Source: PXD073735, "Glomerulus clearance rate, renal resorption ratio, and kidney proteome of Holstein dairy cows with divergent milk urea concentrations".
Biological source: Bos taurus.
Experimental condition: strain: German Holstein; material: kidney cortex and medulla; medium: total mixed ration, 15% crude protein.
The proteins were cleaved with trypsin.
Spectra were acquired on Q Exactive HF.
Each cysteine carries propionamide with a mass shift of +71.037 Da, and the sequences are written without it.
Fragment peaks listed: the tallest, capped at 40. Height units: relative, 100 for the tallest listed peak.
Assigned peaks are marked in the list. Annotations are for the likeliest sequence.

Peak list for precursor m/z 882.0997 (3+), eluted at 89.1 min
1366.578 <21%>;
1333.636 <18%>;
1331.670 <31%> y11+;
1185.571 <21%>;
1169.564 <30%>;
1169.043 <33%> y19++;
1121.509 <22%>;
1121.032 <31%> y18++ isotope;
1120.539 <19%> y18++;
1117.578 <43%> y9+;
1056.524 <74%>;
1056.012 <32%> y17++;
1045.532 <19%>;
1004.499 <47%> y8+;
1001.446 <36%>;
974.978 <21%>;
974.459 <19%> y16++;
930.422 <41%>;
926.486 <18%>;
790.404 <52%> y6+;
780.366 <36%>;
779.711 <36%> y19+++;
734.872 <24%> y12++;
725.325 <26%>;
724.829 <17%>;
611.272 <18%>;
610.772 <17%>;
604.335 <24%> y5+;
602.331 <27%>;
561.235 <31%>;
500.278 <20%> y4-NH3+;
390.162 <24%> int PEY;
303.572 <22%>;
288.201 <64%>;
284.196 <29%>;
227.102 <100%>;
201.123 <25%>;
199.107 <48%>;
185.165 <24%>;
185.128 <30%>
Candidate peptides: {"[Gln->pyro-Glu]-QPVPEYFNFAHDVLDVWSQLEK": "very likely"}
Modified residues: cyclisation to pyroglutamate on the N-terminus
Molecular formula: C125H174N28O36
Calculated monoisotopic mass: 2643.2646 Da
Precursor error: +4.8 ppm
Cleavages seen: 10 of 21
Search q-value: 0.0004
Protein match: medium-chain acyl-CoA ligase (ACSM5, E1BHV3)
Protein's organism: Bos taurus
Order not shown by the fragments: Q1-V3, F7-A10, D12-V13, D15-V16, S18-K22